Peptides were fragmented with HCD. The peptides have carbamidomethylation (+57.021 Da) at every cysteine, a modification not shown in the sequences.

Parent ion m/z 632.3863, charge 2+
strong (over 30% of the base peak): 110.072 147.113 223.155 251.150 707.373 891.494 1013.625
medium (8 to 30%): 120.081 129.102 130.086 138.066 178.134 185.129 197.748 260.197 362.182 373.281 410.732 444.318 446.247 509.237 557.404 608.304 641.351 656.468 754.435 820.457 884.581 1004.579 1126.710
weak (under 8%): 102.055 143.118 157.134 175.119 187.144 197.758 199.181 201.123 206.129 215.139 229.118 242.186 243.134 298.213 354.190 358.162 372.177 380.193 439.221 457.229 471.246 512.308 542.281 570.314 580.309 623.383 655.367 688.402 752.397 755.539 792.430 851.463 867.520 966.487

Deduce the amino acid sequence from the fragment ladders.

The precursor is at m/z 632.3863, its charge is 2+, and its neutral mass is 1262.758 Da.

Starting from water plus a proton (19.018), the y series reads from the C-terminus:
y1 147.113: +128.095 = K
y2 260.197: +113.084 = L/I
y3 373.281: +113.084 = L/I
y4 444.318: +71.037 = A
y5 557.404: +113.086 = L/I
y6 656.468: +99.064 = V
y7 755.539: +99.071 = V
y8 884.581: +129.042 = E
y9 1013.625: +129.044 = E
y10 1126.710: +113.085 = L/I
Last y -> MH+ (whole peptide): 137.06 = H

From the N-terminus, the b series, with one proton (1.007) as its origin:
b2 251.150: +250.143 = a gap that could be H + L/I
b3 380.193: +129.043 = E
b4 509.237: +129.044 = E
b5 608.304: +99.067 = V
b6 707.373: +99.069 = V
b7 820.457: +113.084 = L/I
b8 891.494: +71.037 = A
b9 1004.579: +113.085 = L/I
Whole peptide (MH+, less water) minus the last b ion: 241.18 = a gap that could be K + L/I

The peptide HLEEVVLALLK is the match, with a theoretical mass of 1262.760 Da. The masses do not tell L from I, so that choice is not read from the ladders.

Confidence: 99%
Assignments:
* 110.07 = imm(H)
* 251.15 = b2
* 223.16 = a2
* 1013.63 = y9
* 891.49 = b8
* 147.11 = y1
* 707.37 = b6
* 260.20 = y2
* 1004.58 = b9
* 129.10 = y1-18
* 820.46 = b7
* 130.09 = y1-17
* 1126.71 = y10
* 608.30 = b5
* 410.73 = b7^2+
* 362.18 = b3-18
* 444.32 = y4
* 884.58 = y8
* 373.28 = y3
* 446.25 = b8^2+
* 557.40 = y5
* 656.47 = y6
* 509.24 = b4
* 185.13 = LA internal
* 380.19 = b3
* 229.12 = EV internal
* 243.13 = LE internal
* 157.13 = LA-28 internal
* 215.14 = LE-28 internal
* 242.19 = y2-18
* 755.54 = y7
* 354.19 = b6^2+
* 623.38 = parent-18^2+
* 298.21 = LAL internal
* 201.12 = EV-28 internal
* 102.06 = imm(E)
* 471.25 = LEEV internal
* 457.23 = EEVV internal
* 372.18 = LEE internal
* 358.16 = EEV internal
* 580.31 = a5